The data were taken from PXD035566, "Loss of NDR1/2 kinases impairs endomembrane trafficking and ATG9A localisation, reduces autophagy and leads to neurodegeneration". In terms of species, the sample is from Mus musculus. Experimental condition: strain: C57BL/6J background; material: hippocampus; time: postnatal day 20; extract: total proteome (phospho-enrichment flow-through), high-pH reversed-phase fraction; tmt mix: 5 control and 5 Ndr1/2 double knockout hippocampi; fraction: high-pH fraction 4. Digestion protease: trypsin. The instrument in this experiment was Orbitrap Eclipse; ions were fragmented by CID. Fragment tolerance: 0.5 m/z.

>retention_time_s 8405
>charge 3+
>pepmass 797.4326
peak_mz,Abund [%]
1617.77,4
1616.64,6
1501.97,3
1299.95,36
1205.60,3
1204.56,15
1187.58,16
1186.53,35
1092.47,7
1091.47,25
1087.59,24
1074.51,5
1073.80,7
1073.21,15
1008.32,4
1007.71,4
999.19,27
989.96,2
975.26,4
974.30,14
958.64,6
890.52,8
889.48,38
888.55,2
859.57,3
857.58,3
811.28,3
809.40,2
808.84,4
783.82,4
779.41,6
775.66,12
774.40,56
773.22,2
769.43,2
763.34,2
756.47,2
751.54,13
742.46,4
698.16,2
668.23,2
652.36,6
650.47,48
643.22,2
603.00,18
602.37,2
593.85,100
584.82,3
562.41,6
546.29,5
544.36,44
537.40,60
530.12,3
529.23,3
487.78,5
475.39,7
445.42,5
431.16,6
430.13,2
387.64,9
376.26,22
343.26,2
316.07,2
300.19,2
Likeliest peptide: (tmt)-ISVGSDADLVIW(ox)DPDSVK(tmt) (fairly high)
Elemental formula: C101[13C]8H174N22[15N]2O35
Calculated mass: 2389.2783 Da
Explained intensity: 80%
Bond coverage: 12 of 17
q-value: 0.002
Protein match: Dihydropyrimidinase-related protein 2 (Dpysl2, O08553)
Location: 401-418
Taxon: Mus musculus
Measured neutral mass: 2389.276 Da
Ions assigned: 593.85 (b10^2), 774.40 (y5), 650.47 (b11^2), 544.36 (b9^2), 889.48 (y6), 1299.95 (b11), 1186.53 (b10), 999.19 (b17-18^2), 1091.47 (y7), 1087.59 (b9), 376.26 (y1), 603.00 (y8^2), 1187.58 (b10+i), 1204.56 (y8), 974.30 (b8), 751.54 (b12^2), 387.64 (y5^2), 890.52 (y6+i), 1092.47 (y7+i), 475.39 (y2), 562.41 (y3), 1616.64 (b13), 652.36 (y9^2), 958.64 (b16^2), 1074.51 (y7-17), 445.42 (y6^2), 546.29 (y7^2), 808.84 (b13^2), 742.46 (b12-18^2), 1617.77 (b13+i), 975.26 (b8+i), 1205.60 (y8+i), 529.23 (b3), 1501.97 (b12), 857.58 (b14^2), 584.82 (b10-18^2), 756.47 (y5-18), 343.26 (b1)